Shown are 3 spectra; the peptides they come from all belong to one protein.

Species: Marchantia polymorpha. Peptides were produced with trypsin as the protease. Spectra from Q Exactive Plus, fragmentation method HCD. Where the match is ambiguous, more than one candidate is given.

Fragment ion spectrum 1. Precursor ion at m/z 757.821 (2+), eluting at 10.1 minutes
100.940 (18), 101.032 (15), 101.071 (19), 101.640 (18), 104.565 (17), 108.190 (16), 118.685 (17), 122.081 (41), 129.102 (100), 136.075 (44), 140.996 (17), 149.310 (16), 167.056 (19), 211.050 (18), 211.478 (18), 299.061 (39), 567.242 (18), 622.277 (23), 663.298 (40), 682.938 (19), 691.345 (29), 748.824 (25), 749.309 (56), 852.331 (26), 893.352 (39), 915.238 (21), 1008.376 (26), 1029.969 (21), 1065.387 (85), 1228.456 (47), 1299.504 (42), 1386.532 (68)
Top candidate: KSAYGDDDSEQSGR [0.99]
Labelled peaks: 1065.387 y10; 1386.532 y13; 749.309 parent-NH3^2+; 1228.456 y11; 136.075 Y immonium; 1299.504 y12; 663.298 y6; 893.352 y8; 852.331 b8; 1008.376 y9; 622.277 b6; 101.071 Q immonium

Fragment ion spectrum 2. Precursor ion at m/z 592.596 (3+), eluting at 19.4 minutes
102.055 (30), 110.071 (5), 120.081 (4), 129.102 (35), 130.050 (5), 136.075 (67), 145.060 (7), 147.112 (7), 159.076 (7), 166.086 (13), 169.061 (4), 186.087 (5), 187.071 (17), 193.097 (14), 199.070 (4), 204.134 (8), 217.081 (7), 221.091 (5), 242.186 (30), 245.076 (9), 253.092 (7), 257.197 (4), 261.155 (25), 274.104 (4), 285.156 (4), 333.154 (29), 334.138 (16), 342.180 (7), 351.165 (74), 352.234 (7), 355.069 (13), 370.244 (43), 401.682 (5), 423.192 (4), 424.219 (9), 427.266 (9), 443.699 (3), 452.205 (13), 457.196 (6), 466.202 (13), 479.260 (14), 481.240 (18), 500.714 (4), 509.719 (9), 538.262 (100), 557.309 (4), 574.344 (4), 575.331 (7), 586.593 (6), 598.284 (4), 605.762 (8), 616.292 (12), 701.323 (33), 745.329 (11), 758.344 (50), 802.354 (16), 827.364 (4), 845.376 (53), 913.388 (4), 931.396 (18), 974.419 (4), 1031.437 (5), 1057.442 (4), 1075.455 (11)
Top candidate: KKDEDEGESGYGGYGGK [0.99]
Labelled peaks: 538.262 y6; 351.165 y7^2+; 136.075 Y immonium; 845.376 y9; 758.344 y8; 129.102 b2^2+; 701.323 y7; 102.055 E immonium; 261.155 y3; 481.240 y5; 931.396 b8; 187.071 int. EG; 802.354 b7; 193.097 int. GY-CO; 466.202 b8^2+; 616.292 b5; 1075.455 b10; 745.329 b6; 245.076 int. DE; 509.719 b9^2+; 424.219 y4; 204.134 y2; 147.112 y1; 217.081 int. ES; 145.060 int. SG; 159.076 int. EG-CO; 457.196 b8-H2O^2+; 586.593 parent-H2O^3+; 1031.437 y11; 221.091 int. GY; 401.682 b7^2+; 199.070 int. ES-H2O; 500.714 b9-H2O^2+; 274.104 int. GES; 423.192 y9^2+; 1057.442 b10-H2O; 974.419 y10; 598.284 b5-H2O; 257.197 b2; 827.364 y9-H2O; 169.061 int. EG-H2O; 913.388 b8-H2O

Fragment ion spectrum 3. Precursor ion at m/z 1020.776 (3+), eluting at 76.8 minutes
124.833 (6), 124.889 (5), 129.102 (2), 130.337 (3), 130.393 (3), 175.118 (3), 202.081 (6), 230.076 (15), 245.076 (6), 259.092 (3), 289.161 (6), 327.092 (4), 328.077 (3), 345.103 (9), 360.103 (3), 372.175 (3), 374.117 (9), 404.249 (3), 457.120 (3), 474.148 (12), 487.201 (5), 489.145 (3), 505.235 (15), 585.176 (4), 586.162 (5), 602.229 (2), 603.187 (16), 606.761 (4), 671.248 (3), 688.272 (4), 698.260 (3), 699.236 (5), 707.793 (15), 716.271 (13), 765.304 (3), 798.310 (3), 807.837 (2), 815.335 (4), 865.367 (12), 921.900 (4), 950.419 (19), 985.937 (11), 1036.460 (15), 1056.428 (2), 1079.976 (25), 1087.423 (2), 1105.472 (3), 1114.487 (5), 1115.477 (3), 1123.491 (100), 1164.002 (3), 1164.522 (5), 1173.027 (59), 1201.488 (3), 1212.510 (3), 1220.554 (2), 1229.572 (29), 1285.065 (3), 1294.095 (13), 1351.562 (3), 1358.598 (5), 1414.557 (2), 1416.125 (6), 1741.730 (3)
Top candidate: NDDEELVSSTAGLSLDSDRYSGEDSENR [0.99]
Labelled peaks: 1123.491 y21^2+; 1173.027 y22^2+; 1229.572 y23^2+; 1079.976 y20^2+; 950.419 y17^2+; 603.187 b5; 505.235 y4; 707.793 y12^2+; 1036.460 y19^2+; 230.076 b2; 1294.095 y24^2+; 716.271 b6; 865.367 y15^2+; 474.148 b4; 985.937 y18^2+; 345.103 b3; 374.117 int. DEE; 1416.125 y26^2+; 289.161 y2; 202.081 a2; 245.076 int. DE; 699.236 b6-NH3; 1114.487 y21-H2O^2+; 1164.522 y22-NH3^2+; 487.201 int. DEEL; 1358.598 y25^2+; 586.162 b5-NH3; 815.335 b7; 585.176 b5-H2O; 606.761 y10^2+; 921.900 y16^2+; 327.092 b3-H2O; 688.272 a6; 175.118 y1; 489.145 int. DDEE; 765.304 y13^2+; 328.077 b3-NH3; 798.310 b7-NH3; 259.092 int. EE; 1201.488 b12-NH3; 1212.510 y10; 698.260 b6-H2O; 457.120 b4-NH3; 360.103 int. DDE; 372.175 int. EEL; 1220.554 y23-H2O^2+; 1056.428 y9

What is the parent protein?
Uncharacterized protein (AXG93_1998s1250, A0A176VPV7).

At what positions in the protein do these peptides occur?
KKDEDEGESGYGGYGGK (253-269), KSAYGDDDSEQSGR (393-406), NDDEELVSSTAGLSLDSDRYSGEDSENR (417-444).

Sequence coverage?
59 of the 563 residues, or 10%.